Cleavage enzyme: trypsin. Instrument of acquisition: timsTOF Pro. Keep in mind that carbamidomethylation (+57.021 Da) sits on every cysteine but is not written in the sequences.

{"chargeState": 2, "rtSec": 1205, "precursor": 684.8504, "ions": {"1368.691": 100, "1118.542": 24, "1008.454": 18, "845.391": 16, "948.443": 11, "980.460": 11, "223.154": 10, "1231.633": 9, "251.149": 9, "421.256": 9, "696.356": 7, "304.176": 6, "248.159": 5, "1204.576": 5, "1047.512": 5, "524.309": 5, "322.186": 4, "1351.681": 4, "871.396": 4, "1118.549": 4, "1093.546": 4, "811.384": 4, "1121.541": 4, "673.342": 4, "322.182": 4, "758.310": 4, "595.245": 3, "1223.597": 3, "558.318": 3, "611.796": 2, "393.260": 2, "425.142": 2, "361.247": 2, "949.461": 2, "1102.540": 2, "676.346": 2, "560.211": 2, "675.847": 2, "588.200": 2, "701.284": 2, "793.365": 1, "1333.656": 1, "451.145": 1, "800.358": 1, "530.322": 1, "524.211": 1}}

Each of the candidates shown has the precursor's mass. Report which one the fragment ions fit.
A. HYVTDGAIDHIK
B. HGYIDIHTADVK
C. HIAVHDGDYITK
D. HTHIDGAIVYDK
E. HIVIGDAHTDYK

C. Matches (b and y ions) = 2 for A, 2 for B, 18 for C, 2 for D and 4 for E.

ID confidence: near certain
Annotation:
248.159,y2
361.247,y3
524.309,y4
696.356,y6
811.384,y7
948.443,y8
1047.512,y9
1118.549,y10
1231.633,y11
251.149,b2
322.186,b3
421.256,b4
558.318,b5
673.342,b6
845.391,b8
1008.454,b9
1121.541,b10
611.796,b11²⁺
304.176,b3-H2O
1204.576,b11-H2O
223.154,a2
393.260,a4
530.322,a5
980.460,a9
1093.546,a10
675.847,prec-H2O²⁺
1368.691,prec
425.142,int(HDGD)
451.145,int(DGDY)
676.346,prec-H2O²⁺ 13C